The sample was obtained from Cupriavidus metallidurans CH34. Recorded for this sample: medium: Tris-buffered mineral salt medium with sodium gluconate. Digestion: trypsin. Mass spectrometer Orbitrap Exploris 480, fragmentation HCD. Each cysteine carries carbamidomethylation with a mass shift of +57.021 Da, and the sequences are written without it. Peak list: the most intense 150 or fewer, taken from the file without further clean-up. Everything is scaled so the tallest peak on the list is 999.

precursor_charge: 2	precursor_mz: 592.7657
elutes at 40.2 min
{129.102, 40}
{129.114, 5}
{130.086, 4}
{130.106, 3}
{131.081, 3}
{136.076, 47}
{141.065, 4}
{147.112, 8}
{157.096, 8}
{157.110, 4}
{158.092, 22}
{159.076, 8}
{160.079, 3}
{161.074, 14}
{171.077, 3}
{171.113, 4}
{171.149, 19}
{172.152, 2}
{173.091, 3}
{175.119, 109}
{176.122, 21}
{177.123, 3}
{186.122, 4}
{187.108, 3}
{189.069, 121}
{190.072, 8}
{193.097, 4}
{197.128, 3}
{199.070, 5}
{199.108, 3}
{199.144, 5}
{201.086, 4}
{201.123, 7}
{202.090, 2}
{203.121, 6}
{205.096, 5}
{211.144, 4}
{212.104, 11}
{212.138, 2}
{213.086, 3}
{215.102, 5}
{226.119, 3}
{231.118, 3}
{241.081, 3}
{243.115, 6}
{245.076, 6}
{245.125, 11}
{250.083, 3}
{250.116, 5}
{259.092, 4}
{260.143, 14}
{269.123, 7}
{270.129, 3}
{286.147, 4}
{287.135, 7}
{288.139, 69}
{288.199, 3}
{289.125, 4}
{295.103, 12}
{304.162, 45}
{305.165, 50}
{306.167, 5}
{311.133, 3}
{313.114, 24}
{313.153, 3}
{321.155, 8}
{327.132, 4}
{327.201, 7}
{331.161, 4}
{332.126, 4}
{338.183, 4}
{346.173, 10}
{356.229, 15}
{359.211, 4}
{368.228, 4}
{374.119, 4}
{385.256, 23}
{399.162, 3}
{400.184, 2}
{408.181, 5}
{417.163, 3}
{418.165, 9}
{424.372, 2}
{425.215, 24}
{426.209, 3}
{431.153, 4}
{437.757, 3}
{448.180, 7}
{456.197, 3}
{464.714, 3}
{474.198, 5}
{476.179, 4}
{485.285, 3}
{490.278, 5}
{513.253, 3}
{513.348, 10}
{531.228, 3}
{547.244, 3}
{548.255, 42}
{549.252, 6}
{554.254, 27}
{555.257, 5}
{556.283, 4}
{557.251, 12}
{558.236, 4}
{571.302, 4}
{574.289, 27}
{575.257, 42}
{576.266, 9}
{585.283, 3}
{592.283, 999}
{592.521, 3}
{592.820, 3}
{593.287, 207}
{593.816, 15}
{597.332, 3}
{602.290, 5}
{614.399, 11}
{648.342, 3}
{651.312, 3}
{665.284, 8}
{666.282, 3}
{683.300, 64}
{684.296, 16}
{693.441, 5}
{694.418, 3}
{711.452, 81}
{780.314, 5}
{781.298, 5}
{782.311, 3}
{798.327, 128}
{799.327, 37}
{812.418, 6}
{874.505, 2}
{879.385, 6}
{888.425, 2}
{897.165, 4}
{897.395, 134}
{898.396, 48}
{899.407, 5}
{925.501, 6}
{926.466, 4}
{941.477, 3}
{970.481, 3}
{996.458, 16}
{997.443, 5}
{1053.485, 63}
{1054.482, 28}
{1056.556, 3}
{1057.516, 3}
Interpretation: MGVVDEESYR
How sure: 99%
Molecular formula: C49H77N13O19S; Error: -0.9 ppm; Intensity explained: 36%; Backbone bonds with an ion: 9 of 9; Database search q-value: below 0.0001; Protein: Phosphoserine phosphatase (serB2, Q1LJ90); Precursor neutral mass: 1183.517 Da
Fragment assignments:
129.10  int(GV-28)
129.11  imm R
130.11  int(GV-28) 13C
136.08  imm Y
157.10  int(GV)
157.11  y(1)-18
158.09  y(1)-17
161.07  a(2)
171.15  int(VV-28)
172.15  int(VV-28) 13C
175.12  y(1)
176.12  y(1) 13C
187.11  int(VD-28)
189.07  b(2)
190.07  b(2) 13C
199.14  int(VV)
215.10  int(VD)
241.08  int(EE-18)
245.08  int(DE)
259.09  int(EE)
260.14  a(3)
288.14  b(3)
321.16  y(2)-17
338.18  y(2)
374.12  int(DEE)
425.22  y(3)
554.25  y(4)
555.26  y(4) 13C
665.28  y(5)-18
666.28  y(5)-18 13C
683.30  y(5)
780.31  y(6)-18
781.30  y(6)-17
798.33  y(6)
799.33  y(6) 13C
879.39  y(7)-18
897.40  y(7)
898.40  y(7) 13C
899.41  y(7) 13C2
996.46  y(8)
1053.49  y(9)
1054.48  y(9) 13C